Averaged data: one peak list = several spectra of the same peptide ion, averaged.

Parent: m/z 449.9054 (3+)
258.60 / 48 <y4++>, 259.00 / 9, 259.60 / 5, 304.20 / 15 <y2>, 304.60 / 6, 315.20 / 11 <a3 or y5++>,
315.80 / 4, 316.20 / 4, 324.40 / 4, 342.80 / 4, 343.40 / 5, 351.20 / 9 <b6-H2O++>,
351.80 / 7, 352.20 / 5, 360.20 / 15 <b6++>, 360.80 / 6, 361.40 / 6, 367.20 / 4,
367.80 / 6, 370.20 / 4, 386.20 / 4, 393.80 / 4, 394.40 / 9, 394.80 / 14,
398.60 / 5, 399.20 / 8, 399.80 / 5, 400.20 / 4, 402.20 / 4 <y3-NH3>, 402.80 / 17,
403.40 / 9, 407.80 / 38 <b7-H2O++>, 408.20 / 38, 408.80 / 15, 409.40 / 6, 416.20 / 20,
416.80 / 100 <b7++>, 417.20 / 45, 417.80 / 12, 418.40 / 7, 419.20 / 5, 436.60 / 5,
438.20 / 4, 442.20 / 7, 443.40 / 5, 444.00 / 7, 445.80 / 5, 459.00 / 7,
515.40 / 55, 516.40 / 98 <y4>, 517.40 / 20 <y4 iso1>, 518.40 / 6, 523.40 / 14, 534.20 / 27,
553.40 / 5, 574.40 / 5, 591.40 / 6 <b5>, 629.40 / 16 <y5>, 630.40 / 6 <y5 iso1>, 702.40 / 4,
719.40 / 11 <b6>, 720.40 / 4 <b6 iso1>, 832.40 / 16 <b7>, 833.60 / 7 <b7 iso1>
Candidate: SRVTFQLPDER
Match confidence: firm
Modified residues: none | Chemical formula: C58H94N18O19 | Monoisotopic mass: 1346.6943 Da | Order not fixed by the main ion series: S1-F5, P8-D9, E10-R11

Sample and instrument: Organism(s): Danio rerio. Fragmentation by CID. Fragments were measured at unit resolution, so match them within 0.5 m/z.